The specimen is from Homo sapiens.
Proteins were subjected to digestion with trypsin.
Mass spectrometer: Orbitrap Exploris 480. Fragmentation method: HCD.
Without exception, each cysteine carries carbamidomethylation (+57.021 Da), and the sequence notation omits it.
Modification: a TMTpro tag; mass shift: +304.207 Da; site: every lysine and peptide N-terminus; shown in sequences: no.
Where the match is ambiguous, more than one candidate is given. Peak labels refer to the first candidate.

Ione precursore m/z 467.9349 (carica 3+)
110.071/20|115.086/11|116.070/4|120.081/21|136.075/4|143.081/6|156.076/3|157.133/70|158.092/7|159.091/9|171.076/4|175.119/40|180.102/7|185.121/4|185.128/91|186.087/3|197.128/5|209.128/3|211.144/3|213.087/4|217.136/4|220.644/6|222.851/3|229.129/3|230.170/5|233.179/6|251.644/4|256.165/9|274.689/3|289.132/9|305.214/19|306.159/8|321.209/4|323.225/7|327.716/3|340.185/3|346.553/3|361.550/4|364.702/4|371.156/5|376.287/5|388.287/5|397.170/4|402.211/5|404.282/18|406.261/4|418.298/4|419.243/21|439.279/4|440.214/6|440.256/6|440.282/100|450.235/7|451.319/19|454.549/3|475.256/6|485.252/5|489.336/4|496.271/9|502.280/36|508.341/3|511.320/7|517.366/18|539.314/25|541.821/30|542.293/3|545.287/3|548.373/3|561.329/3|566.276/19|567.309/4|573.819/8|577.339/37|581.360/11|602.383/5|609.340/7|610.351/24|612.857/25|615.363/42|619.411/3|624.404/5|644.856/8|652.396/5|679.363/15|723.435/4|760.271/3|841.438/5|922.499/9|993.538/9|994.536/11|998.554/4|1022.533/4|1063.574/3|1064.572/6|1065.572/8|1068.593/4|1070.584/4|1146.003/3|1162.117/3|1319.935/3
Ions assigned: y1+ +R at 175.119 | y2+ +M at 306.159 | y3+ +L at 419.243 | y4+ +M(+15.99) at 566.276 | y5+ +L at 679.363 | y5++ at 340.185 | b1+ +L at 418.298 | b2+ +A at 489.336 | b4+ +AY at 723.435 | y1-NH3+ at 158.092 | y2-NH3+ at 289.132 | y4-CH4SO+ at 502.280 | y5-CH4SO+ at 615.363 | immonium Y at 136.075 | tag ion at 305.214
Peptide: LAAYLM(+15.99)LMR
P(correct): 0.90
Molecular formula: C57[13C]7H109N13[15N]2O15S2; Theoretical neutral mass: 1400.7845 Da; Precursor mass error: -1.1 ppm; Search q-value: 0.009; Protein's organism: Homo sapiens; Measured neutral mass: 1400.783 Da; Residues the ladder does not order: A3-Y4